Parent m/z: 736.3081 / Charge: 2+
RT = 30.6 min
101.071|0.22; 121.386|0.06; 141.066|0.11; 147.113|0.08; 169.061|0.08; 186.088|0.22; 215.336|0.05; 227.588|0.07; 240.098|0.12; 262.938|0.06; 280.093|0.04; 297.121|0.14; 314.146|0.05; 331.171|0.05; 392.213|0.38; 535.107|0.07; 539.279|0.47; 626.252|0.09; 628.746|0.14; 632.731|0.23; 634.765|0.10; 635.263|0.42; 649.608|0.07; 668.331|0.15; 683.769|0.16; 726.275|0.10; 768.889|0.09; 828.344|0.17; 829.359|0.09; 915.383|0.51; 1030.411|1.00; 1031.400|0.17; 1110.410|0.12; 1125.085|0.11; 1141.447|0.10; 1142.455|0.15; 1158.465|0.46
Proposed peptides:
1) ANQQDSC[+57.0215]EFGSTK, high, 99%
Molecular formula: C58H90N18O25S
Calculated monoisotopic mass: 1470.6045 Da
Mass error: -2.0 ppm
Cleavages seen: 9 of 12
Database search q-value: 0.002
Protein match: Phosphate carrier protein, mitochondrial (Mpcp2, Q9XZE4)
Observed mass: 1470.602 Da
Termini: one end was not made by the enzyme
Order taken from the database: A1-N2, G10-T12
Annotation: Imm-Q = 101.071; y1 = 147.113; b2-NH3 = 169.061; b2 = 186.088; b3-NH3 = 297.121; b3 = 314.146; y4 = 392.213; y5 = 539.279; b6-H2O = 626.252; y11-H2O++ = 634.765; y11-NH3++ = 635.263; y6 = 668.331; y7 = 828.344; y8 = 915.383; y9 = 1030.411; y10-NH3 = 1141.447; y10 = 1158.465

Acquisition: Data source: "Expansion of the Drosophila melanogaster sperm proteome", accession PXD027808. organism=Drosophila melanogaster. The sample: strain: w1118; material: sperm from seminal vesicles; time: 7 days old; medium: cornmeal medium. The digesting enzyme was trypsin. The instrument in this experiment was Q Exactive.